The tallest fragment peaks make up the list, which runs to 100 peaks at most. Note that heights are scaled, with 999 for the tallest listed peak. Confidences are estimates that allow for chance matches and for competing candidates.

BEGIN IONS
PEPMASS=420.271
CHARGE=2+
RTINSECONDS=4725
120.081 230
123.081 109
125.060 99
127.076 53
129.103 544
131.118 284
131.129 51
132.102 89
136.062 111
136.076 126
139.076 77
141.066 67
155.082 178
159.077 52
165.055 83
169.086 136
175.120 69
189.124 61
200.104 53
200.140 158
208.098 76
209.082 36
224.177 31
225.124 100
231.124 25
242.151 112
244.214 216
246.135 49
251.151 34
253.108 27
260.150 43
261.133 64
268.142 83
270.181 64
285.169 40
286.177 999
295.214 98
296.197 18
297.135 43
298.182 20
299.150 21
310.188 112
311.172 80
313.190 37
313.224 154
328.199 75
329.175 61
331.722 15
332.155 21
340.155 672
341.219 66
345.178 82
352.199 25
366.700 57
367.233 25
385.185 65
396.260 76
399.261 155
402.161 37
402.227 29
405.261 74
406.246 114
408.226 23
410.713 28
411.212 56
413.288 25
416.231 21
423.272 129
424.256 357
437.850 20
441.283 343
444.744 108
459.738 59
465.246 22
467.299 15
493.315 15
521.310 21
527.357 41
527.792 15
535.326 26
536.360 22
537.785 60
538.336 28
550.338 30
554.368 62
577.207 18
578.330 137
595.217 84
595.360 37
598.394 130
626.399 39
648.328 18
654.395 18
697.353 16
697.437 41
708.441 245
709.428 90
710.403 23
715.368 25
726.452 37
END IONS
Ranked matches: {"IQAKLPGI": "toss-up, 50%", "IQAKIPGL": "toss-up, 50%"}
These differ only by I and L, which have the same mass.
Observed mass: 838.527 Da
Assigned peaks (top candidate):
- y3, 286.177
- b4-NH3, 424.256
- b4, 441.283
- b7, 708.441
- y4, 399.261
- internal AKL, 313.224
- y6, 598.394
- b4-H2O, 423.272
- b2, 242.151
- b2-NH3, 225.124
- y7-NH3, 709.428
- y1, 132.102
- internal KLPG, 396.260
- internal QAK, 328.199
- b5, 554.368
- y2, 189.124
- y5, 527.357
- y7, 726.452
- b3, 313.190
- a4, 413.288
- b5-H2O, 536.360

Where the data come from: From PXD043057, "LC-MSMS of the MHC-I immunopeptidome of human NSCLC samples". The biological source of the sample is Homo sapiens. Experimental condition: material: lung tumor tissue; clinical group: non-small cell lung carcinoma; extract: MHC class I immunoprecipitation (W6/32), eluted peptides. Digestion protocol: none (no protease). Data acquired on orbitrap.